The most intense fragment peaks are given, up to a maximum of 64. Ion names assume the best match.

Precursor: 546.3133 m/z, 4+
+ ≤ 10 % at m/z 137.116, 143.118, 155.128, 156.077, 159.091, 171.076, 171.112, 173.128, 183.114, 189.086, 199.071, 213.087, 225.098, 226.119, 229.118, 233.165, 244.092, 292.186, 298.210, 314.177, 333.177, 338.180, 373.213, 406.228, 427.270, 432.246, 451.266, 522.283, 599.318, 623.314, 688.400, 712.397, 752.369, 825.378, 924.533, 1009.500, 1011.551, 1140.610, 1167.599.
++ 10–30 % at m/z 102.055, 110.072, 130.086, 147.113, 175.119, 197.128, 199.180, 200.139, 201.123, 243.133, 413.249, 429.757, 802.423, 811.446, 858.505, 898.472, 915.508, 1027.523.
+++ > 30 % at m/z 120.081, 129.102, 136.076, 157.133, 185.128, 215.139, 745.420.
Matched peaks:
| m/z | ion |
|---|---|
| 102.055 | Imm-E |
| 120.081 | Imm-F |
| 129.102 | y1-H2O+ |
| 130.086 | y1-NH3+ |
| 143.118 | int. LG-CO |
| 147.113 | y1+ |
| 157.133 | a2+ |
| 171.112 | int. LG |
| 185.128 | b2+ |
| 200.139 | int. AK |
| 215.139 | int. LE-CO |
| 243.133 | int. LE |
| 333.177 | y3+ |
| 373.213 | y8++ |
| 429.757 | y9++ |
| 432.246 | y4+ |
| 688.400 | y7+ |
| 745.420 | y8+ |
| 858.505 | y9+ |
| 1027.523 | b9+ |
| 1140.610 | b10+ |
Ranked matches:
1. ALESPERPFLAILGGAKVADK 0.99
Mods: none | Chemical formula: C99H164N26O29 | Explained intensity: 55% | Backbone bonds with an ion: 9 of 20 | Protein match: Phosphoglycerate kinase 1 (PGK1, P00558) | Residues: 200-220 | Order not shown by the fragments: A1-L2, E3-F9, A11-I12, G15-K17, A19-D20

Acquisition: Taxonomy: Homo sapiens. Sample conditions: material: breast tumour tissue (FFPE) spiked with super-SILAC mix. The protein sample was treated with trypsin for digestion. Fragmentation used: HCD.